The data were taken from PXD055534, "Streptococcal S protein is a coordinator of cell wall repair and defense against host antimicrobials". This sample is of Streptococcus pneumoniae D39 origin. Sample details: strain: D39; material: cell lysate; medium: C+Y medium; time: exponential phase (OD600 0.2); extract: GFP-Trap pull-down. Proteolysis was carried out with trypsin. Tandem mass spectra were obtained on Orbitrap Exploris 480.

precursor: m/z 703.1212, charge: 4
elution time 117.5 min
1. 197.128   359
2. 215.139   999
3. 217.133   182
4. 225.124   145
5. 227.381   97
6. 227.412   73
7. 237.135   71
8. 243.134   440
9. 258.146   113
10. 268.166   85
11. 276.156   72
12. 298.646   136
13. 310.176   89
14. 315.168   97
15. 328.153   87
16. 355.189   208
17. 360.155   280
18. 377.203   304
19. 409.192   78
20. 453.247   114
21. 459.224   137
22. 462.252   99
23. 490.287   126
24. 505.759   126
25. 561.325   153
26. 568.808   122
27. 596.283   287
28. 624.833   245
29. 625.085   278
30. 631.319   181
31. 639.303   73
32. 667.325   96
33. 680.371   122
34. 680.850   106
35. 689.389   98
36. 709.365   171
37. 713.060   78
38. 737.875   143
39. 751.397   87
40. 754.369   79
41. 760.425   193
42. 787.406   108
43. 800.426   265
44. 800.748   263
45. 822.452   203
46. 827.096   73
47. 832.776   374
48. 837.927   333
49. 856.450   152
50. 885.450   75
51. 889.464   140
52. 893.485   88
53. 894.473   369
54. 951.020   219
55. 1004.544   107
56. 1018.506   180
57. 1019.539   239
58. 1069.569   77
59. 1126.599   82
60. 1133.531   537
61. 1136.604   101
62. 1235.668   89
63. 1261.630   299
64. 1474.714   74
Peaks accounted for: a2 = 215.14, y10 = 1133.53, b2 = 243.13, y22(3+) = 832.78, y16(2+) = 894.47, y15(2+) = 837.93, y3 = 377.20, y11 = 1261.63, int(PFDVH) = 596.28, int(PFD) = 360.16, y22(4+) iso1 = 625.09, y21(3+) = 800.43, y22(4+) = 624.83, y18(2+) = 1019.54, y17(2+) = 951.02, y7 = 760.43, y11(2+) = 631.32, y9 = 1018.51, int(PFDVHL) = 709.37, y5 = 561.33, y23(3+) = 856.45, b2-H2O = 225.12, y13(2+) = 737.88, y8 = 889.46, int(PFDV) = 459.22, y4 = 490.29, y2-H2O = 258.15, y14(2+) = 787.41, y12(2+) = 680.85, y6 = 689.39, int(TVN) = 315.17, y20(3+) = 751.40, y20(2+) = 1126.60, b7-H2O = 754.37, y19(3+) = 713.06, y2 = 276.16, y4-NH3(2+) = 237.14
Suggested sequence: ELAPFDVHLITVNVKDEEAQALTEK
How sure: very high
Modifications: none | Theoretical neutral mass: 2808.4545 Da | Precursor error: +0.4 ppm | Matched intensity: 71% | Bonds covered: 22 of 24 | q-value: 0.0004 | Source protein: Proline--tRNA ligase (proS, Q04MI4) | Organism: Streptococcus pneumoniae | Neutral mass: 2808.456 Da